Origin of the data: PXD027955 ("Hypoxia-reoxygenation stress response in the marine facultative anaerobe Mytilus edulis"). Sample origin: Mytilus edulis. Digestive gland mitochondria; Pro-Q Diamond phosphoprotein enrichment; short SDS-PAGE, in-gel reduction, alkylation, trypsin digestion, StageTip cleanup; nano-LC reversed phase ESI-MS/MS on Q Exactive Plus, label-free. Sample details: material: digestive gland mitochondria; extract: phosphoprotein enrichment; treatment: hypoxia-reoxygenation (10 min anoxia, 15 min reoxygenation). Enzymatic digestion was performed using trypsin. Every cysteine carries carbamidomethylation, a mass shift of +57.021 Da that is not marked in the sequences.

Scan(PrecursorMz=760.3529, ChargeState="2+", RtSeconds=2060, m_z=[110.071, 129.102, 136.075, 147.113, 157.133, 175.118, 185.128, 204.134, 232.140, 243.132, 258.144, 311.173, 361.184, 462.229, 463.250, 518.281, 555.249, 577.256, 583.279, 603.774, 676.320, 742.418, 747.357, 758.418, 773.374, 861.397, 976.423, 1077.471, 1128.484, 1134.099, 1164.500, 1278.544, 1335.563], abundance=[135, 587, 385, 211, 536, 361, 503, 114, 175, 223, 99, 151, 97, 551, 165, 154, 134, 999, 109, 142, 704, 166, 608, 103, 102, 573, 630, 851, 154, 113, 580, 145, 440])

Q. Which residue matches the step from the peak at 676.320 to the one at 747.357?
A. The observed gap, 71.037, agrees with the residue mass of alanine (A), 71.037.

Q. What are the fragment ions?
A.
577.256 y_5
1077.471 y_10
676.320 y_6
976.423 y_9
747.357 y_7
1164.500 y_11
861.397 y_8
462.229 y_4
157.133 a_2
185.128 b_2
1335.563 y_13
175.118 y_1
232.140 y_2
1278.544 y_12
361.184 y_3

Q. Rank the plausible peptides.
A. LAGNSTDNAVDTEGR - 0.99

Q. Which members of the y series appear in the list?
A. y1, y2, y3, y4, y5, y6, y7, y8, y9, y10, y11, y12 and y13.

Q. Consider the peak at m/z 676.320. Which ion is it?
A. mz=676.320; ion=y_6; description=the last 6 residues (VDTEGR), charge 1+

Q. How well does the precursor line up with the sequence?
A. The calculated value is m/z 760.3528, and the resulting error is +0.1 ppm.

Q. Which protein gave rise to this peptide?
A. BRO1 domain-containing protein BROX homolog,BRO1 domain-containing protein BROX (MEDL_49496, A0A8S3TZZ9), residues 136 to 150.